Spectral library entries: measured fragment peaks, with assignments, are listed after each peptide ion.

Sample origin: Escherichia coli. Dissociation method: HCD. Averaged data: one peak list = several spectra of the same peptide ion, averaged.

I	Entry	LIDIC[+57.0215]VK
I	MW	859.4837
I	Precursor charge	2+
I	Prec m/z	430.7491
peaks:
120.081; 13
129.102; 15 y1-18
130.086; 6 y1-17
133.043; 29 imm(C(cam))
136.076; 5
141.102; 4
147.113; 15 y1
156.076; 6
171.149; 25
175.119; 7
199.145; 13
199.180; 100 a2
201.123; 20
215.139; 3
227.175; 11 b2
232.112; 14 int(C[+57.0215]V-28)
246.125; 14 int(IC[+57.0215]-28)
246.147; 6
246.181; 18 y2
260.106; 7 int(C[+57.0215]V)
274.121; 11 int(IC[+57.0215])
282.181; 3
298.140; 24
342.203; 6 b3
361.156; 3
373.189; 4 int(IC[+57.0215]V)
389.148; 41 int(DIC[+57.0215])
397.210; 10
406.212; 35 y3
488.217; 5 int(DIC[+57.0215]V)
519.296; 22 y4
587.383; 12
634.323; 68 y5
747.408; 15 y6
Confidence: near certain, 99%

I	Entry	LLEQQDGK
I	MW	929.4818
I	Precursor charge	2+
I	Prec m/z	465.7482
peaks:
129.066; 7
129.102; 21 y1-18
130.086; 6 y1-17
147.113; 7 y1
175.119; 6
185.164; 4
186.124; 7 y2-18
187.108; 3 y2-17
199.181; 100 a2
204.135; 36 y2
212.104; 4
215.139; 7 int(LE-28)
227.176; 21 b2
239.114; 4
240.098; 20 int(EQ-18)
243.134; 7 int(LE)
244.093; 8 int(QD)
257.124; 4 int(QQ)
258.109; 8 int(EQ)
301.114; 4 int(QDG)
301.151; 4 y3-18
302.513; 3
319.161; 24 y3
351.131; 5
354.141; 4
355.125; 5
368.156; 9
371.192; 4 int(LEQ)
372.153; 3 int(QQD)
411.195; 4
416.261; 3
429.214; 10 y4-18
430.195; 21 y4-17
447.221; 16 y4
483.184; 5
539.258; 3
540.242; 3
541.228; 3
545.306; 3
557.270; 10 y5-18
558.252; 26 y5-17
575.279; 14 y5
669.285; 7
673.363; 7
686.310; 32 y6-18
704.321; 65 y6
718.350; 6
817.405; 28 y7
Confidence: near certain, 99%

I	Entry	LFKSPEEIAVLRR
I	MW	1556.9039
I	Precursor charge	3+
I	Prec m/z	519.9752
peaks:
110.072; 43
116.072; 10
120.082; 49 imm(F)
129.103; 94
130.087; 15
136.077; 21
143.119; 6
147.114; 17
155.083; 6
159.114; 38
171.114; 7
173.130; 13
175.120; 31 y1
187.109; 8
204.136; 11
217.137; 14
227.104; 6
233.166; 40 a2
261.161; 7 b2
275.173; 19
276.173; 12
278.116; 6
281.660; 8
299.064; 6
320.677; 13
364.253; 6 y6^2+
390.203; 10
399.713; 6
433.261; 9 y11^3+
476.288; 7 b4
477.224; 11
482.284; 7 y12^3+
503.289; 13
514.281; 6
528.277; 12
541.823; 61 y9^2+
557.272; 21
576.334; 7 y10-18^2+
585.340; 100 y10^2+
620.282; 8
621.768; 11
623.320; 8
628.794; 7
640.354; 12
640.877; 7 y11-17^2+
642.333; 18
647.331; 29
649.387; 94 y11^2+
656.341; 20
661.347; 7
666.336; 8
677.306; 14
685.816; 21
691.814; 6
722.922; 31 y12^2+
732.420; 7
750.431; 20
760.417; 10
773.400; 6
798.417; 12
821.472; 6
847.451; 7
890.491; 8
918.485; 19
Confidence: near certain, 99%